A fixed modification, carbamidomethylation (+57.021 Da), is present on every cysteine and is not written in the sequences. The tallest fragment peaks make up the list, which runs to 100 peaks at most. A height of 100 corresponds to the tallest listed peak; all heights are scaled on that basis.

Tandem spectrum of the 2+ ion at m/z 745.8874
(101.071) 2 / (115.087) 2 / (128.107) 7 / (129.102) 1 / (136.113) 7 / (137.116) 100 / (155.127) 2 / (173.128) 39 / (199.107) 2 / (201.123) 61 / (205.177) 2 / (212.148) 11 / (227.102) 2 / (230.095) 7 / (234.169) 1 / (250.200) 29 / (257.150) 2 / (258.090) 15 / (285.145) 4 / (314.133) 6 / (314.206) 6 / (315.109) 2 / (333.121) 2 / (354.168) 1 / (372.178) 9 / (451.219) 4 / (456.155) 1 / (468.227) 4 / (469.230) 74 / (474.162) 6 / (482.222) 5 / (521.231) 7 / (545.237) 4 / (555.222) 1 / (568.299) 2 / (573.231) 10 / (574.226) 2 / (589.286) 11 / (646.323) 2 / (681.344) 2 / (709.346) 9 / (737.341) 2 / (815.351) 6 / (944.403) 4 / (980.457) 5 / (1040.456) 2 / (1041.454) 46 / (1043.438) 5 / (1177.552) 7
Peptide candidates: {"TVIK(+8.01)PESCVPCGK(+8.01)": "almost certain"}
Mods: a heavy SILAC label on K4 and a heavy SILAC label on K13 | Chemical formula: C50[13C]12H107N13[15N]4O20S2 | Calculated monoisotopic mass: 1489.7604 Da | Error: -0.1 ppm | Share of listed intensity explained: 84% | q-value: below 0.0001
Annotation: y1 = 155.127, y2 = 212.148, y3 = 372.178, y4 = 469.230, y5 = 568.299, y8 = 944.403, y9 = 1041.454, y9^2 = 521.231, y10^2 = 589.286, b2 = 201.123, b3 = 314.206, y1-H2O = 137.116, y3-H2O = 354.168, y4-H2O = 451.219, a2 = 173.128, int(PE-CO) = 199.107, int(PE) = 227.102, int(PC-CO) = 230.095, int(K(+8.01)P) = 234.169, int(IK(+8.01)) = 250.200, int(PC) = 258.090, int(PES) = 314.133, int(PCG) = 315.109, int(PESC) = 474.162, int(PESCV) = 573.231

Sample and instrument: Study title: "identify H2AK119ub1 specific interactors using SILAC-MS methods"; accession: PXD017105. Material from Homo sapiens was analysed. Sample details: strain: HEK293T; material: nuclear extract pull-down; extract: mononucleosome pull-down, in-gel digest; bait: H2AK119ub1 mononucleosome and unmodified H2A mononucleosome mixed. Cleavage enzyme: trypsin. Fragmentation was carried out by HCD, with Q Exactive as the instrument.